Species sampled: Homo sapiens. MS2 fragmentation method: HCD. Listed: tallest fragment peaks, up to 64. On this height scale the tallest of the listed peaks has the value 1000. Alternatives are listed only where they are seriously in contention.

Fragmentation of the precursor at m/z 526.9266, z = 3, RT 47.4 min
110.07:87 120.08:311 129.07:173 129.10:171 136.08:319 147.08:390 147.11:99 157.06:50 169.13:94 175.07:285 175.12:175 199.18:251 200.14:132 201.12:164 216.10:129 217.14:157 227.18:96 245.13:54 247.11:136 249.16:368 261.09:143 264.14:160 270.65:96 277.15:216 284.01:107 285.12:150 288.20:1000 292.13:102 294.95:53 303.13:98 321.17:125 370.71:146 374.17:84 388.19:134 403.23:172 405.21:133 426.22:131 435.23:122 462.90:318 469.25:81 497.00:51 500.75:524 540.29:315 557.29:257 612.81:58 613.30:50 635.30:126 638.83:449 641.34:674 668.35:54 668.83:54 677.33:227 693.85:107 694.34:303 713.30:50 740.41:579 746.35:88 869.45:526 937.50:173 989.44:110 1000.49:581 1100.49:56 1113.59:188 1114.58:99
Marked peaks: y1 175.12, y2 288.20, y3 403.23, y4 540.29, y4^2+ 270.65, y5 641.34, y5^2+ 321.17, y6 740.41, y6^2+ 370.71, y7 869.45, y7^2+ 435.23, y8 1000.49, y8^2+ 500.75, y9^2+ 557.29, y10^2+ 638.83, b2 175.07, b3 303.13, y7-18^2+ 426.22, y11-18^2+ 693.85, y11-17^2+ 694.34, b2-18 157.06, b3-18 285.12, a2 147.08, int. VT 201.12, int. SQ 216.10, int. LM-28 217.14, int. LM 245.13, int. YL-28 249.16, int. ME 261.09, int. QY-28 264.14, int. YL 277.15, int. QY 292.13, int. QYL 405.21, imm(H) 110.07, imm(Y) 136.08
Assignment: SSQYLMEVTHDLR
Chance of being right: 99%
Mods: none
Explained intensity: 72%
Protein match: Leucine--tRNA ligase, cytoplasmic (LARS1, Q9P2J5)
Neutral mass: 1577.758 Da
Residues whose order the peaks leave open: none